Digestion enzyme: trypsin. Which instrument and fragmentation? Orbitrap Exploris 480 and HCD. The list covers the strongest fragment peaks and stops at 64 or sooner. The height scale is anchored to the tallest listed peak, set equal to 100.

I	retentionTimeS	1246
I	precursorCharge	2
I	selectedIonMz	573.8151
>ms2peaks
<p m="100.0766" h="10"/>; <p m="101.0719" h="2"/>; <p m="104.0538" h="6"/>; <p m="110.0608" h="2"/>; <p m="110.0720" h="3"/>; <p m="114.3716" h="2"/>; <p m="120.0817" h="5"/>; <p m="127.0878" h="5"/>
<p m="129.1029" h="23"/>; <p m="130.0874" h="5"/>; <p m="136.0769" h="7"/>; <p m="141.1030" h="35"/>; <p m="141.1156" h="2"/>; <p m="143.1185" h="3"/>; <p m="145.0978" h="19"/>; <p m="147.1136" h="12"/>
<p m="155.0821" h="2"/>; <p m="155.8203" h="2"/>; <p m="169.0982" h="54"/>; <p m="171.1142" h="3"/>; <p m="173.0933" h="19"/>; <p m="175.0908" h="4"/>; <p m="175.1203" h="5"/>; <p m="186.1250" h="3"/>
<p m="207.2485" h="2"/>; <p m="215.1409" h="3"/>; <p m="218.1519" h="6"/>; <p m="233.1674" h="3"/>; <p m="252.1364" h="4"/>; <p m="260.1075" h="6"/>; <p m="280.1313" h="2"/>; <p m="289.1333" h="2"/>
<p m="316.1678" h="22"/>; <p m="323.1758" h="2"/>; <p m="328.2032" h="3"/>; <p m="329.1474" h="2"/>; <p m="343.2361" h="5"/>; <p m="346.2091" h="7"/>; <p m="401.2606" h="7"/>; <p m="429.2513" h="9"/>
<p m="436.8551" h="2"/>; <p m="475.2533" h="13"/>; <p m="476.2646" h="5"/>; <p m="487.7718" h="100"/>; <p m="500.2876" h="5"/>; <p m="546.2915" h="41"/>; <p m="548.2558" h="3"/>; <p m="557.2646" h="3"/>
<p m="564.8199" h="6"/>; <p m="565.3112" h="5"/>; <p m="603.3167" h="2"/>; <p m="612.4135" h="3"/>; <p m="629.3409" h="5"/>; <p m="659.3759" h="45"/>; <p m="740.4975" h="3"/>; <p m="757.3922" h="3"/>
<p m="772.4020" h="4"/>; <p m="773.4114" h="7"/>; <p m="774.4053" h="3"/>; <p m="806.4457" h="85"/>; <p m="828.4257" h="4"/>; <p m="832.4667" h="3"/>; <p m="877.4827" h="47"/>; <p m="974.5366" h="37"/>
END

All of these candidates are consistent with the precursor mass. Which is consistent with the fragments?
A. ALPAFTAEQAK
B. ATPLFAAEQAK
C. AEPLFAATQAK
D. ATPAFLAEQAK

D
In terms of matched b and y ions, the counts are 6 for A, 9 for B, 4 for C and 11 for D.

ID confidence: high, 99%
Peaks accounted for:
- 101.0719: Q immonium
- 120.0817: F immonium
- 129.1029: y1-H2O+
- 130.0874: y1-NH3+
- 141.1030: internal PA-CO
- 145.0978: a2+
- 147.1136: y1+
- 155.0821: b2-H2O+
- 169.0982: internal PA
- 173.0933: b2+
- 218.1519: y2+
- 252.1364: b3-H2O+
- 316.1678: internal PAF
- 323.1758: b4-H2O+
- 329.1474: internal AEQ
- 346.2091: y3+
- 429.2513: internal PAFL
- 475.2533: y4+
- 487.7718: y9++
- 500.2876: internal PAFLA
- 546.2915: y5+
- 659.3759: y6+
- 806.4457: y7+
- 877.4827: y8+
- 974.5366: y9+